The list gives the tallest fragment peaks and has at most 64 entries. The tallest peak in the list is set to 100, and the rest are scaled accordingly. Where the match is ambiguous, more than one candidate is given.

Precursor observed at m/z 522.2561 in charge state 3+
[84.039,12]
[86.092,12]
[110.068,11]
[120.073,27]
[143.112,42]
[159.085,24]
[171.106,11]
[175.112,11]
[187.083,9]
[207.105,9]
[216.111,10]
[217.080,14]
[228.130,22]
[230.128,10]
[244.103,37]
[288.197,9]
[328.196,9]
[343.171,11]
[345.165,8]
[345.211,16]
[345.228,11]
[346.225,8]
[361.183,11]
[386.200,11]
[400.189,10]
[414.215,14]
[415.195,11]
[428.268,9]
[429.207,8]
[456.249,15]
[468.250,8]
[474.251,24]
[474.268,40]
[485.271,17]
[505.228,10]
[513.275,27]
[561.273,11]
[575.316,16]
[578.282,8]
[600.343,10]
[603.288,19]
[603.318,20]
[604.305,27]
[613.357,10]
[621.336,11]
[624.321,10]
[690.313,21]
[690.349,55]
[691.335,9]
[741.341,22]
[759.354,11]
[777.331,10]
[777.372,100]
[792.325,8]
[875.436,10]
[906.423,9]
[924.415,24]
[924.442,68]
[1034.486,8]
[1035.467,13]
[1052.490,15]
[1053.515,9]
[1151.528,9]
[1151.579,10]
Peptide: GLGWVQFSSEEGLR, probability 99%
Mods: none | Formula: C70H105N19O22 | Calculated mass: 1563.7682 Da | Mass error: -13.8 ppm | Share of listed intensity explained: 44% | Protein's organism: Homo sapiens | Precursor neutral mass: 1563.746 Da | Order taken from the database: G1-G3, G12-R14
Fragment ions: 777.372 = y7, 924.442 = y8, 690.349 = y6, 474.268 = y4, 513.275 = b5, 228.130 = b3, 603.318 = y5, 456.249 = y4-H2O, 1052.490 = y9, 217.080 = internal SE, 414.215 = b4, 1035.467 = y9-NH3, 345.228 = y3, 759.354 = y7-H2O, 624.321 = b6-NH3, 875.436 = b8, 1151.579 = y10, 906.423 = y8-H2O, 328.196 = y3-NH3, 1034.486 = y9-H2O

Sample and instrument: organism=Homo sapiens. Proteins were subjected to digestion with trypsin. The mass spectrometer was TripleTOF 5600.